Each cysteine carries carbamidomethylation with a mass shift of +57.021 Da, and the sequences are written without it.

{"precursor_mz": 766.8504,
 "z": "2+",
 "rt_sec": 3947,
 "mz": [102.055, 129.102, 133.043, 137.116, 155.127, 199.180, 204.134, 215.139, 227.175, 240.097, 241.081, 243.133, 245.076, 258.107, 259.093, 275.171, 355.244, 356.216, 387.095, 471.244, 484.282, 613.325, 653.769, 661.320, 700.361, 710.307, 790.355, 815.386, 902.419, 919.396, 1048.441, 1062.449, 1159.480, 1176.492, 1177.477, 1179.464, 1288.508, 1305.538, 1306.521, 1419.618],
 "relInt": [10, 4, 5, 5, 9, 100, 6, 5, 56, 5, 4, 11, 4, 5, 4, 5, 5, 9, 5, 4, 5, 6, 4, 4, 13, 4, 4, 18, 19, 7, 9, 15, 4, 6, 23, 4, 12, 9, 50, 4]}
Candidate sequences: {"ILEQ[Deamidated]EEEEEQAGK": "confident"}
Modifications: deamidation on Q4 | Chemical formula: C63H101N15O29 | Theoretical neutral mass: 1531.6890 Da | From protein: Serrate RNA effector molecule homolog (SRRT, Q9BXP5) | Position in protein: 267-279 | Protein's organism: Homo sapiens | Observed mass: 1531.686 Da | Stretches of unproven order: E8-Q10, G12-K13
Fragment assignments: 102.055 is immonium E; 129.102 is y1-H2O+; 199.180 is a2+; 204.134 is y2+; 215.139 is int(LE-CO); 227.175 is b2+; 240.097 is int(EQ-H2O); 241.081 is int(EQ[Deamidated]-H2O); 243.133 is int(LE); 258.107 is int(EQ); 259.093 is int(EQ[Deamidated]); 275.171 is y3+; 356.216 is b3+; 653.769 is y11++; 661.320 is y6+; 710.307 is y12++; 790.355 is y7+; 919.396 is y8+; 1048.441 is y9+; 1159.480 is y10-H2O+; 1177.477 is y10+; 1288.508 is y11-H2O+; 1306.521 is y11+; 1419.618 is y12+

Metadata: The specimen is from Homo sapiens. The sample: material: prostate tissue (FFPE radical prostatectomy); extract: whole cell protein extract, SAX fractionated; method: Super-SILAC spike-in reference, Q Exactive. The proteins were cleaved with trypsin. MS2 fragmentation method: HCD.